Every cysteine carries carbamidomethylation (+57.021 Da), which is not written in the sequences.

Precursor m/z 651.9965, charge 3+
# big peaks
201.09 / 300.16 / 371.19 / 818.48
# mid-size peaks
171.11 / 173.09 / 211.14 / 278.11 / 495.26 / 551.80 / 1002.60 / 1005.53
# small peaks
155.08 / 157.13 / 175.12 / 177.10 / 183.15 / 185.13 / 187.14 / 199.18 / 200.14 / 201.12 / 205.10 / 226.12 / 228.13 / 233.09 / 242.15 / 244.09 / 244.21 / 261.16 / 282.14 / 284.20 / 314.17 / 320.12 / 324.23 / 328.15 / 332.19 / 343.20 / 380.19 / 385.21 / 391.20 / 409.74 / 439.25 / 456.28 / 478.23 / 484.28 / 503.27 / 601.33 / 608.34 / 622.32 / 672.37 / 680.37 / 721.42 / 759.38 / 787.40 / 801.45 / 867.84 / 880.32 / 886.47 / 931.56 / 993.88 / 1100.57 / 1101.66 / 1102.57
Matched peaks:
175.12	y1
680.37	y5
1005.53	y8
503.27	y8++
551.80	y9++
278.11	b2
391.20	b3
Peptide: YNLAAGDFPPIDVYKDR
Estimated probability: 90%
Modified residues: none
Calculated monoisotopic mass: 1952.9632 Da
Explained intensity: 10%
Bond coverage: 6 of 16
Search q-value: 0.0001
Observed mass: 1952.968 Da
Order not shown by the fragments: Y1-N2, A4-F8, P10-D12, V13-D16
Looks chimeric with: AEVAIPLIYNAK (2+), giving b2 201.09, b3 300.16, y3 332.19, b4 371.19, b5 484.28, y4 495.26, y5 608.34, y6 721.42, y7 818.48, y8 931.56, y9 1002.60, y10 1101.66

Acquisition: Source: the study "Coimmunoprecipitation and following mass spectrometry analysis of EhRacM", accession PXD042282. Species sampled: Entamoeba histolytica HM-1:IMSS. Sample details: strain: HM-1:IMSS; material: trophozoites; genotype: HA-EhRacM overexpression; treatment: DSP crosslinking; medium: BIS medium; extract: anti-HA co-immunoprecipitation eluate. Digestion was done with trypsin. The measurements were made on Orbitrap Fusion Lumos.